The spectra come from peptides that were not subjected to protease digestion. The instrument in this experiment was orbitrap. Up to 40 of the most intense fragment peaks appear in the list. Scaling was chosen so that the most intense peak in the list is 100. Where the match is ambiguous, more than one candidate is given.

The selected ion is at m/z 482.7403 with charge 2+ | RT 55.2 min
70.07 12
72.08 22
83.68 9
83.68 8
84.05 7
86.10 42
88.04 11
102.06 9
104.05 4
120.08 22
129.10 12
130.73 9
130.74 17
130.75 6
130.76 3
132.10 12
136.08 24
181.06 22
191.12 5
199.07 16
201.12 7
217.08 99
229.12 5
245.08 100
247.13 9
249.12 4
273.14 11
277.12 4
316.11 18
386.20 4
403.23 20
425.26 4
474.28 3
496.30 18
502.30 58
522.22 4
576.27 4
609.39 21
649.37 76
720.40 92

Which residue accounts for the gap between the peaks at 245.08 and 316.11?
Gap: 71.03 | Match: alanine (A) | Residue mass: 71.04

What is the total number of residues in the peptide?
Length: 8 residues.

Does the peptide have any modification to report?
No modifications to list.

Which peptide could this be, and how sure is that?
DEAFVREV
Estimated confidence: confident

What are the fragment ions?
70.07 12 ?
72.08 22 V immonium
83.68 9 ?
83.68 8 ?
84.05 7 E-18 immonium
86.10 42 ?
88.04 11 a1
102.06 9 E immonium
104.05 4 ?
120.08 22 F immonium
129.10 12 ?
130.73 9 ?
130.74 17 ?
130.75 6 ?
130.76 3 ?
132.10 12 ?
136.08 24 ?
181.06 22 ?
191.12 5 ?
199.07 16 ?
201.12 7 ?
217.08 99 a2
229.12 5 y2-18
245.08 100 b2
247.13 9 y2
249.12 4 ?
273.14 11 ?
277.12 4 ?
316.11 18 b3
386.20 4 y3-17
403.23 20 y3
425.26 4 ?
474.28 3 int AFVR
496.30 18 ?
502.30 58 y4
522.22 4 ?
576.27 4 ?
609.39 21 ?
649.37 76 y5
720.40 92 y6